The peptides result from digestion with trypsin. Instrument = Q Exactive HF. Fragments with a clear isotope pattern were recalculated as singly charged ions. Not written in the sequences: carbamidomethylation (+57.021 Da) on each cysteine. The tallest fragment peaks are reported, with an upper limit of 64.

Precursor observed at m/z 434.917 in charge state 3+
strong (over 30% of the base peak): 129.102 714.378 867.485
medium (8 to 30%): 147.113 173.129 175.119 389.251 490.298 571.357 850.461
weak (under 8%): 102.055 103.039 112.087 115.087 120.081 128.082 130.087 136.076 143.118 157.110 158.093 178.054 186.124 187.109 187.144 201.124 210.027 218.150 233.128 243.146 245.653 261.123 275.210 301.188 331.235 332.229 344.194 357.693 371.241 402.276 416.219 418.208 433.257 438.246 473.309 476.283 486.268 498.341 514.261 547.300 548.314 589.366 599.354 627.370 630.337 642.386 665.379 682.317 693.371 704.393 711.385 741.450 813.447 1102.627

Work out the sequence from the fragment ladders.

With m/z 434.917 and charge 3+, the precursor has a neutral mass of 1301.729 Da.

y ions read from the C-terminal end; the starting point is water plus a proton (19.018):
y1 147.113: +128.095 = K
y2 275.210: +128.097 = K
y3 332.229: +57.019 = G
y4 389.251: +57.022 = G
y5 490.298: +101.047 = T
y6 589.366: +99.068 = V
y7 704.393: +115.027 = D
y? 1102.627: +398.234 = a gap, not read here
Going from the last y ion to the whole peptide (MH+): 200.11 = a gap that could be L/I + S, or T + V

b-ion series, N-terminus onward, starting at 1.007 (a proton):
b2 201.124: +200.117 = a gap that could be L/I + S, or T + V
b4 486.268: +285.144 = a gap that could be E + R, or V + W
b5 599.354: +113.086 = L/I
b6 714.378: +115.024 = D
b7 813.447: +99.069 = V

Combined: <200.117><285.144>LDVTGGKK. These steps give only the mass of each gap. L = Leu or Ile.

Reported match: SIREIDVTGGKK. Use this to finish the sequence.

SI accounts for the 200.117 gap (calc. 200.116).
RE accounts for the 285.144 gap (calc. 285.144).
Calculated mass 1301.730 Da; observed 1301.729 Da.

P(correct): 0.99
Peak annotations: imm. E at 102.055; imm. R-NH3 at 112.087; y(1)-H2O at 129.102; y(1)-NH3 at 130.087; y(1) at 147.113; a(2) at 173.129; b(2) at 201.124; int GGK at 243.146; y(5)++ at 245.653; y(2) at 275.210; y(3) at 332.229; int TGGK at 344.194; b(6)++ at 357.693; y(4)-H2O at 371.241; y(4) at 389.251; b(4) at 486.268; y(5) at 490.298; int REID at 514.261; y(6)-H2O at 571.357; y(6) at 589.366; b(5) at 599.354; y(7) at 704.393; b(6) at 714.378; b(7) at 813.447; y(10) at 1102.627